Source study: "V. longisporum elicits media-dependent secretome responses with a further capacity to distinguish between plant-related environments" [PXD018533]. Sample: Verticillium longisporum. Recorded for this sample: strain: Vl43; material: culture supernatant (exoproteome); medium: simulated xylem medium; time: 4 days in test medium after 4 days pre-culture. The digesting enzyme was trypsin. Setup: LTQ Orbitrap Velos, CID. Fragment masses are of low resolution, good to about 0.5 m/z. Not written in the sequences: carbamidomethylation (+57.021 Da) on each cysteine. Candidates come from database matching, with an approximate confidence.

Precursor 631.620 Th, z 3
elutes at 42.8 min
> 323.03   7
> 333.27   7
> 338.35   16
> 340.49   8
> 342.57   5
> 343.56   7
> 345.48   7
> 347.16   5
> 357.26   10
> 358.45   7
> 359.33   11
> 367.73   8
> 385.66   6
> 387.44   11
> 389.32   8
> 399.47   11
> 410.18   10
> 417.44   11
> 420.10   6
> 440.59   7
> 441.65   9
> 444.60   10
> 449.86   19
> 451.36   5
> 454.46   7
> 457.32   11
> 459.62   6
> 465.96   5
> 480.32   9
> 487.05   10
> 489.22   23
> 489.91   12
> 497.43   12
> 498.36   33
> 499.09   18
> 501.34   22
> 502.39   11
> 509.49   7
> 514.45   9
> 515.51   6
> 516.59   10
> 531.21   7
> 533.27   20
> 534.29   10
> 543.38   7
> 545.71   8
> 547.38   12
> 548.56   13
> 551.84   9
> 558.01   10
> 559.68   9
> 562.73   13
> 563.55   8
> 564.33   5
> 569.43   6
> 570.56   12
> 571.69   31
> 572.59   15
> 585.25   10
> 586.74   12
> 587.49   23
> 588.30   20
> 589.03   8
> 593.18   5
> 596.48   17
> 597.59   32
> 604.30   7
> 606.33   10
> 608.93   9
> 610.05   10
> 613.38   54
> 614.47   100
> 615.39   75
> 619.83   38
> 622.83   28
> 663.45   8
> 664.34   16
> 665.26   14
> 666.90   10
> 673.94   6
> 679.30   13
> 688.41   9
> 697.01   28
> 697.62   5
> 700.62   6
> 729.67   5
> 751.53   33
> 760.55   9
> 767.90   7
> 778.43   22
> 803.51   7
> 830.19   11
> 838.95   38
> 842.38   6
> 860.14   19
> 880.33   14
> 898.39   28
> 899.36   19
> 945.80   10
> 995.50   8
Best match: DTPSHNETLFSYYYR
Estimated probability: 0.99
Modifications: none
Theoretical neutral mass: 1891.8377 Da
Explained intensity: 22%
Cleavages seen: 7 of 14
Observed mass: 1891.838 Da
Fragment ions: 338.35 is y2, 498.36 is b9²⁺, 501.34 is y3, 571.69 is b10²⁺, 664.34 is y4, 697.01 is b12²⁺, 751.53 is y5, 778.43 is b13²⁺, 838.95 is y13²⁺, 860.14 is b14²⁺, 898.39 is y6, 899.36 is y6 M+1, 995.50 is b9